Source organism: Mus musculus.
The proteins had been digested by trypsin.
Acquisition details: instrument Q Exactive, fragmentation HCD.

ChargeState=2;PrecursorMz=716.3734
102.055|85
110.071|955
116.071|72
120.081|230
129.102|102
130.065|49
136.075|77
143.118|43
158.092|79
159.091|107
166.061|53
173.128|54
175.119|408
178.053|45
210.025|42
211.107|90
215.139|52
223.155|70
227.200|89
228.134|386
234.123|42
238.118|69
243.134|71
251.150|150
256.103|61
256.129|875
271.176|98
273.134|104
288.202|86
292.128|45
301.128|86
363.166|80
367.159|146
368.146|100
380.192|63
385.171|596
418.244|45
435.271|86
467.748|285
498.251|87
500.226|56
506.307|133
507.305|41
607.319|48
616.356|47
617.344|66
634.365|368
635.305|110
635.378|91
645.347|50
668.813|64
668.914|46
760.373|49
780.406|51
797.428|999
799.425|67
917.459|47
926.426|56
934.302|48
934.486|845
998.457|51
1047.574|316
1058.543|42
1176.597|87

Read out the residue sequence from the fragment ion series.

The precursor ion (m/z 716.3734, charge 2+) has a neutral mass of 1430.732 Da.

With water plus a proton (19.018) as the starting point, the y ladder from the C-terminus reads:
y1 175.119: +156.101 = R
y2 288.202: +113.083 = L/I
y3 435.271: +147.069 = F
y4 506.307: +71.036 = A
y5 634.365: +128.058 = Q
y6 797.428: +163.063 = Y
y7 934.486: +137.058 = H
y8 1047.574: +113.088 = L/I
Subtract the last y ion from the whole peptide (MH+): 384.17 = a gap that this step does not resolve

Stepping through the b ions from the N-terminus, beginning from a proton (1.007):
b ion 256.129: +255.122 = a gap that this step does not resolve
b ion 385.171: +129.042 = E
b ion 498.251: +113.080 = L/I
b ion 926.426: +428.175 = a gap that this step does not resolve

Reading, N- to C-terminus: {255.122}ELHYQAFLR (unresolved stretches are given as masses). Leu and Ile weigh the same, so both are written L.

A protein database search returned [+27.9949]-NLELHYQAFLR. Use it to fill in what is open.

255.122 Da is [+27.9949]-NL, whose residues add up to 255.122.
The peptide's calculated mass is 1430.731 Da.

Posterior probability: 0.90
Interpreted peaks: 175.12: y1; 288.20: y2; 435.27: y3; 506.31: y4; 634.37: y5; 797.43: y6; 934.49: y7; 467.75: y7²⁺; 1047.57: y8; 645.35: y10²⁺; 256.13: b2; 385.17: b3; 498.25: b4; 926.43: b7; 158.09: y1-NH3; 271.18: y2-NH3; 418.24: y3-NH3; 617.34: y5-NH3; 780.41: y6-NH3; 917.46: y7-NH3; 238.12: b2-H2O; 367.16: b3-H2O; 368.15: b3-NH3; 228.13: a2; 215.14: internal LE-CO; 223.16: internal LH-CO; 243.13: internal LE; 251.15: internal LH; 273.13: internal HY-CO; 292.13: internal YQ; 301.13: internal HY; 363.17: internal YQA; 380.19: internal ELH; 500.23: internal HYQA; 102.06: imm(E); 110.07: imm(H); 120.08: imm(F); 136.08: imm(Y)